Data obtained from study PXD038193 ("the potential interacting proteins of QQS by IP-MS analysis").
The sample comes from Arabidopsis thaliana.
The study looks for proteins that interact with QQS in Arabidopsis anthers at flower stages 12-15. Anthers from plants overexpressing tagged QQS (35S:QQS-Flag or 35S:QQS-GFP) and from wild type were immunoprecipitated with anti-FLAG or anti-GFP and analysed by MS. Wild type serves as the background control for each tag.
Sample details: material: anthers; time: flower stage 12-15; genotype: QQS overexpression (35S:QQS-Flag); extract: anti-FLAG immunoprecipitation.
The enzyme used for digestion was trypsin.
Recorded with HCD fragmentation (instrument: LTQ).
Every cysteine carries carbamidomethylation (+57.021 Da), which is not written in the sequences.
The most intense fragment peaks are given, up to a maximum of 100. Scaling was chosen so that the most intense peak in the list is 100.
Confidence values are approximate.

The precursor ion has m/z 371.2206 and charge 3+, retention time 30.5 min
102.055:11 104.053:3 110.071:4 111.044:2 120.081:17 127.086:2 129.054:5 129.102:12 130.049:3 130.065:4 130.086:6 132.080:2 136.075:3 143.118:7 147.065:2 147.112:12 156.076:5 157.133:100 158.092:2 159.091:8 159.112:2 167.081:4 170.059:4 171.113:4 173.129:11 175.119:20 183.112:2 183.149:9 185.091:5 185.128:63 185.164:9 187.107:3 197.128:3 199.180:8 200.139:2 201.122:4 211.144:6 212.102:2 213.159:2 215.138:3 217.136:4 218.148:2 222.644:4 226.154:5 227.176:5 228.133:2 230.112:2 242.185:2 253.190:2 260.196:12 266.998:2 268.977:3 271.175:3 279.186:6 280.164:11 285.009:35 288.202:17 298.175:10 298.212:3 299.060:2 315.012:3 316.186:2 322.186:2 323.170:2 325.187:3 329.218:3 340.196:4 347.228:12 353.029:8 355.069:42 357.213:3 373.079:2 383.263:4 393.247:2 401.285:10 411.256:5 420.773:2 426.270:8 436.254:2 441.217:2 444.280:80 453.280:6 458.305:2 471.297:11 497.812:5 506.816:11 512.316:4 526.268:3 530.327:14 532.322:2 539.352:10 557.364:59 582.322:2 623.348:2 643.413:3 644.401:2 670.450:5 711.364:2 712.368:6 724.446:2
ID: KPNLEEILR
Match probability: 90%
Calculated monoisotopic mass: 1110.6397 Da | Mass error: +0.2 ppm | Matched intensity: 12% | Bond coverage: 7 of 8 | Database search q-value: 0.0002 | Neutral mass: 1110.640 Da
Fragment assignments: 102.055 is imm E | 158.092 is y1-NH3 | 175.119 is y1 | 226.154 is b2 | 271.175 is y2-NH3 | 288.202 is y2 | 322.186 is b3-H2O | 323.170 is b3-NH3 | 340.196 is b3 | 401.285 is y3 | 436.254 is b4-NH3 | 453.280 is b4 | 512.316 is y4-H2O | 530.327 is y4 | 582.322 is b5 | 711.364 is b6